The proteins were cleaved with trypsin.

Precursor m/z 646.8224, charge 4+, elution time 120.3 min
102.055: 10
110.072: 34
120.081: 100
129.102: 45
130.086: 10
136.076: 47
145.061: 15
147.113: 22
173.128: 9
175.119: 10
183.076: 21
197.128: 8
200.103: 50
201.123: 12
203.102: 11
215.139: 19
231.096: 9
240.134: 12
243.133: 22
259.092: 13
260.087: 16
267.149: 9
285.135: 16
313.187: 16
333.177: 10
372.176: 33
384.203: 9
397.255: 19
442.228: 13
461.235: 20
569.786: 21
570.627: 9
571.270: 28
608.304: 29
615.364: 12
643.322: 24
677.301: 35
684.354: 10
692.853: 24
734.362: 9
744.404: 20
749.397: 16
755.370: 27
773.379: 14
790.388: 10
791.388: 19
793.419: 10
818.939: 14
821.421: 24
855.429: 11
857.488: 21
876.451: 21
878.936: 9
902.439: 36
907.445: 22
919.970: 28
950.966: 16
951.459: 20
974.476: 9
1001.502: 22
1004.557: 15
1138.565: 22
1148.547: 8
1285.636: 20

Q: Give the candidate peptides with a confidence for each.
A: AQLEEISGDGSLVFHVENFDHLK
Probability correct: 99%

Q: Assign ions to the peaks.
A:
102.055: immonium E
110.072: immonium H
120.081: immonium F
129.102: y(1)-18
130.086: y(1)-17
145.061: int(SG)
147.113: y(1)
173.128: int(IS-28)
183.076: b(2)-17
200.103: b(2)
201.123: int(IS)
215.139: int(LE-28)
231.096: int(EE-28)
243.133: int(LE)
259.092: int(EE)
260.087: int(SGD)
313.187: b(3)
372.176: int(LEE)
384.203: int(VFH)
397.255: y(3)
442.228: b(4)
569.786: y(9)(2+)
571.270: b(5)
643.322: y(10)(2+)
684.354: b(6)
692.853: y(11)(2+)
749.397: y(12)(2+)
821.421: y(14)(2+)
878.936: y(15)(2+)
902.439: y(7)
907.445: y(16)(2+)
950.966: y(17)(2+)
951.459: y(17)(2+) isotope
1001.502: y(8)
1138.565: y(9)
1285.636: y(10)
Looks chimeric with: FHATGYISSAFFFGAGEK/3 at m/z 646.31, with b(2) 285.135, y(3) 333.177, y(5) 461.235, y(6) 608.304, b(6) 677.301, y(7) 755.370, b(7) 790.388